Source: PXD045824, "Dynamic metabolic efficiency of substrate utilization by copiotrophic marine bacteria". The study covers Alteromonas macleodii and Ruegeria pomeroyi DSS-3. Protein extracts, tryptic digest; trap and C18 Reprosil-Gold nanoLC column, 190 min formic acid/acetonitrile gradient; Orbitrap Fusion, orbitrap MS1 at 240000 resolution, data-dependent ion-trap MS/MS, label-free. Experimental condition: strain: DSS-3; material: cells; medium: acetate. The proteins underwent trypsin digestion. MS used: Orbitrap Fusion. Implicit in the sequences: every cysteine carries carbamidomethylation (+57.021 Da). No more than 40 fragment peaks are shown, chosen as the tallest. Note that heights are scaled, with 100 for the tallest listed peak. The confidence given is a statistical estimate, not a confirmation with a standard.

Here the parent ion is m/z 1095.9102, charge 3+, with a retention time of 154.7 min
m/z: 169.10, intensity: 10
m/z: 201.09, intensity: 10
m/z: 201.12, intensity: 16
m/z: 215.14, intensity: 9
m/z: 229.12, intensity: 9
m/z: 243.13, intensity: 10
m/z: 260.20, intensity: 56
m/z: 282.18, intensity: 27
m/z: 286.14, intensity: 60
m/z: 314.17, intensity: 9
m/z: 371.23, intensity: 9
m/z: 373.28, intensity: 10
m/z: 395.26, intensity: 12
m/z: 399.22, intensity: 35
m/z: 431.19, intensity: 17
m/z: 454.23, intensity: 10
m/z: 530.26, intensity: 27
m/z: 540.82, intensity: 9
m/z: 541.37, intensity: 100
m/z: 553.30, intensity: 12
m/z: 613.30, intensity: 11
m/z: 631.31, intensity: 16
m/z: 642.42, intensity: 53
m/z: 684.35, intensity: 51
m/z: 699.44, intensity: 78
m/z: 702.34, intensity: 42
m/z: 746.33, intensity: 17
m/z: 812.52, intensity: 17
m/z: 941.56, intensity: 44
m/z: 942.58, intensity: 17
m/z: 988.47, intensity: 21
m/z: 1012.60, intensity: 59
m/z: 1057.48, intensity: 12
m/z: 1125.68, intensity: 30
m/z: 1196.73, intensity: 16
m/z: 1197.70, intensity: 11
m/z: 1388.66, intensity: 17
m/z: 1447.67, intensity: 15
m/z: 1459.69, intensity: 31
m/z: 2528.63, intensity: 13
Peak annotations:
y5+ 541.37
y7+ 699.44
b3+ 286.14
y10+ 1012.60
y2+ 260.20
y6+ 642.42
y9+ 941.56
b7+ 702.34
b4+ 399.22
y11+ 1125.68
b5+ 530.26
internal-PAI 282.18
y8+ 812.52
internal-PFAD 431.19
y12+ 1196.73
b6+ 631.31
a2+ 201.12
b14+ 1447.67
internal-PAIL 395.26
b6-H2O+ 613.30
internal-LE 243.13
internal-EA 201.09
internal-AP 169.10
y3+ 373.28
internal-LEA 314.17
internal-LE-CO 215.14
b2+ 229.12
a4+ 371.23
Call: DLGLMTAPFADVTDLESLEAAIAEIGTPAILK, 99%
Chemical formula: C147H241N33O49S; Calculated mass: 3284.7102 Da; Mass error: -0.4 ppm; Backbone bonds with an ion: 17 of 31; Protein match: N5-carboxyaminoimidazole ribonucleotide synthase (purK, Q5LV10); Residues: 116-147; Species: Ruegeria pomeroyi; Measured neutral mass: 3284.709 Da